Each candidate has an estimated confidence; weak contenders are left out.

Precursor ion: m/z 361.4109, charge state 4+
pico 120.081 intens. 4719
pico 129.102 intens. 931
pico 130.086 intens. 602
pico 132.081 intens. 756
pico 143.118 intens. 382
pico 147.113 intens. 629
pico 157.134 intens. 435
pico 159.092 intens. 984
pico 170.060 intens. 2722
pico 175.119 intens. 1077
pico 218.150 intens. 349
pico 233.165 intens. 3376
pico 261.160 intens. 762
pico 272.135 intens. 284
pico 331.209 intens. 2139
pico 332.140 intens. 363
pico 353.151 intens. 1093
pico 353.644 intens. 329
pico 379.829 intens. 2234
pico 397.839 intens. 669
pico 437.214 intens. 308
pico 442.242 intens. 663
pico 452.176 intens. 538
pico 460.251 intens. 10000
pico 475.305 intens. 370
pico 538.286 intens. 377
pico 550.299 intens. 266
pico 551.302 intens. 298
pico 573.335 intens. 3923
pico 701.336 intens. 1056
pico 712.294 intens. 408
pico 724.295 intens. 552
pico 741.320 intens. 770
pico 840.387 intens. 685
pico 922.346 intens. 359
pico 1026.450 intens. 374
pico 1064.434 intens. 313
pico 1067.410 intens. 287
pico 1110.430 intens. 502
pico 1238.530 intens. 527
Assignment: unidentified
Measured neutral mass: 1441.614 Da

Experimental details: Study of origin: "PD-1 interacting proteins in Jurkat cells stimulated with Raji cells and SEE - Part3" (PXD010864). Organism(s): Homo sapiens. Affinity purification-mass spectrometry of Twin-Strep-tagged PD-1 expressed in Jurkat T cells to define the PD-1 interactome after contact with Raji B cells, with or without PD-L1 and the superantigen SEE. Cells were lysed before or 2 and 5 min after contact, with untagged PD-1 Jurkat cells as specificity controls, in three biological replicates. The runs here are peak lists from data-dependent runs used for spectral library building. Recorded for this sample: strain: Jurkat T cells with Raji B cells; material: cell lysate; extract: Strep-Tactin affinity purification of PD-1 complexes. The peptides result from digestion with trypsin. Mass spectrometer used: Orbitrap Fusion Lumos. Processing: isotope clusters collapsed and converted to charge 1; other peaks left as measured.